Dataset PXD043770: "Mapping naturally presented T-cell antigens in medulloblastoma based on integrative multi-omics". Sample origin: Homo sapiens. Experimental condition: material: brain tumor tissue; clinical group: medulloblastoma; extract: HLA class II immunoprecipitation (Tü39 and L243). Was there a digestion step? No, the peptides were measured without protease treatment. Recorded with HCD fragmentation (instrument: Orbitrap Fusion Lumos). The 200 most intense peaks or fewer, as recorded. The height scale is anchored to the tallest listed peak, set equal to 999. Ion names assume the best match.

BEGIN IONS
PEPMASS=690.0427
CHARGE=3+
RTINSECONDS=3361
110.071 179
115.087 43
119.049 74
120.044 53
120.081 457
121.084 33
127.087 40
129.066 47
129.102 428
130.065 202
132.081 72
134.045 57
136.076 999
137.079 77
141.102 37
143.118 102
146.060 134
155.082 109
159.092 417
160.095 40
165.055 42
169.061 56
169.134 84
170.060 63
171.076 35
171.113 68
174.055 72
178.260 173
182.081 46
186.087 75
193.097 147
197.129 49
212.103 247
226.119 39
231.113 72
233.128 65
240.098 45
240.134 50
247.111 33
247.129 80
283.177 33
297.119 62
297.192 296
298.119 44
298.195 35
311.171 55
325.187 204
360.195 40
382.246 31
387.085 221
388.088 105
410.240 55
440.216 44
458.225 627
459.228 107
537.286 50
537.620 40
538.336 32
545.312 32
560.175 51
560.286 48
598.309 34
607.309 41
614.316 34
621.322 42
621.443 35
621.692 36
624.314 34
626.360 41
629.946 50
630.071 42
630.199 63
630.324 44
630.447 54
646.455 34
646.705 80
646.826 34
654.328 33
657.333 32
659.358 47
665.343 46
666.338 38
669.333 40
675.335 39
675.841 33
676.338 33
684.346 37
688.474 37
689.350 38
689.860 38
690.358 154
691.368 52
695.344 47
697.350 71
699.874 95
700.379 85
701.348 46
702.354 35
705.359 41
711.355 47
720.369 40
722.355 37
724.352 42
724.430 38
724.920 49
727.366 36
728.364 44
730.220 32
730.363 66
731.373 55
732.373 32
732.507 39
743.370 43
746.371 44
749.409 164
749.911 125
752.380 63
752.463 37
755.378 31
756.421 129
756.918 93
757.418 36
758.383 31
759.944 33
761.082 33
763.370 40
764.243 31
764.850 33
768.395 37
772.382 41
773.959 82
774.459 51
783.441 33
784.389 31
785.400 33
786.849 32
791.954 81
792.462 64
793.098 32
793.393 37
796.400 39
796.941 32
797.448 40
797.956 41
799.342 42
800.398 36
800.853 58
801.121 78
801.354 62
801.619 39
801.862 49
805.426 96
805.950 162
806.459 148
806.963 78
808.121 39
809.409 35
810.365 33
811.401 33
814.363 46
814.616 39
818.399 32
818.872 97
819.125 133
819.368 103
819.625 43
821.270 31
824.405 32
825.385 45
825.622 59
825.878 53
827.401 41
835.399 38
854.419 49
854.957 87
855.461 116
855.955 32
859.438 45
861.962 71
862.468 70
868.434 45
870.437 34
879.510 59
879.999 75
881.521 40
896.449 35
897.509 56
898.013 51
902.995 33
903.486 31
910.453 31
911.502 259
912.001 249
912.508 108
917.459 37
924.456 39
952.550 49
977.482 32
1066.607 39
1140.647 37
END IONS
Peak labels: 134.05 = y1 +D; 247.13 = y2 +I; 458.23 = y5 +PGG; 197.13 = b2 +VP; 311.17 = b4 +GG; 410.24 = b5 +V; 538.34 = b6 +K; 752.46 = b8 +TI; 952.55 = b10 +EA; 626.36 = b13++ +NGK; 699.87 = b14++ +M[+15.9949]; 749.41 = b15++ +V; 805.95 = b16++ +I; 911.50 = b19++ +PGG; 440.22 = y5-H2O; 796.94 = b16-H2O++; 903.00 = b19-NH3++; 169.13 = a2; 283.18 = a4; 382.25 = a5; 459.23 = y5 isotope; 700.38 = b14++ isotope; 749.91 = b15++ isotope; 797.45 = b16-H2O++ isotope; 797.96 = b16-H2O++ 2nd isotope; 806.46 = b16++ isotope; 806.96 = b16++ 2nd isotope; 912.00 = b19++ isotope; 912.51 = b19++ 2nd isotope
Putative IDs:
1. VPGGVKTIEANGKM[+15.9949]VIPGGID - very high
Mods: oxidation on M14 | Elemental formula: C90H154N24O29S | Monoisotopic mass: 2067.1034 Da | Mass error: +1.4 ppm | Intensity explained: 20% | Bond coverage: 12 of 20 | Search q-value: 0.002 | Protein match: Dihydropyrimidinase-related protein 3 (DPYSL3, Q14195) | Protein positions: 51-71 | Taxon: Homo sapiens | Observed mass: 2067.106 Da